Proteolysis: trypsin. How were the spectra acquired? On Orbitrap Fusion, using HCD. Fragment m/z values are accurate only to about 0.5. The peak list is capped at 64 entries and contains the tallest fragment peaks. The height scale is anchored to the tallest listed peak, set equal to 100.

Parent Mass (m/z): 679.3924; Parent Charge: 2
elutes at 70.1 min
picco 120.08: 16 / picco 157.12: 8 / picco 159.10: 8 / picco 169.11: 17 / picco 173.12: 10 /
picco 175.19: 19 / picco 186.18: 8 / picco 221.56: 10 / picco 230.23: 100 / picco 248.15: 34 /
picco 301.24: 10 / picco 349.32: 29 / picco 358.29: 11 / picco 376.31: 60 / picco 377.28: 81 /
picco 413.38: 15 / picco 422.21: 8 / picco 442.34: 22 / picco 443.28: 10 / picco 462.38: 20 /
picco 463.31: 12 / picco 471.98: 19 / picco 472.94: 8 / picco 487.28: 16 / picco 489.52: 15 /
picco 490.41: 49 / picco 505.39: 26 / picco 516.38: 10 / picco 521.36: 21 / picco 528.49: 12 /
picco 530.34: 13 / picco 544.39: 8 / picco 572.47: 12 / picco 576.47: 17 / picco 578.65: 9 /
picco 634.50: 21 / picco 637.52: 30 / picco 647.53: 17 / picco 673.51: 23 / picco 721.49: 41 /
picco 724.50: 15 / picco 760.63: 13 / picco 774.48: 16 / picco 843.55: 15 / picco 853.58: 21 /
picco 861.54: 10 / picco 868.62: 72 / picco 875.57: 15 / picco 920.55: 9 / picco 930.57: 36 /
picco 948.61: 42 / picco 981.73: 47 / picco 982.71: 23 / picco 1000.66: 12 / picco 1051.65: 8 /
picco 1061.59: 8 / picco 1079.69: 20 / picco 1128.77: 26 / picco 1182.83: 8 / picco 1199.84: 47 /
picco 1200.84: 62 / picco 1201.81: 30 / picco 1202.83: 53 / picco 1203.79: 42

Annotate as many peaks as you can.
mz,ion
377.28,b1
868.62,y5
376.31,y1
490.41,b2
981.73,y6
721.49,y4
637.52,b3
349.32,a1
505.39,y2
634.50,y3
853.58,b5
462.38,a2
120.08,imm(F)
724.50,b4
358.29,y1-H2O

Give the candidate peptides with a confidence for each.
(+229.16)-FIFSEEK(+229.16) (very high, 99%)

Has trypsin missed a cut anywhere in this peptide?
Zero.

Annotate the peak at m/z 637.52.
At m/z 637.52: b3, corresponding to the first 3 residues (FIF), charge 1+.

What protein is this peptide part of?
Nucleolar transcription factor 1 (UBTF, P17480), residues 415 to 421.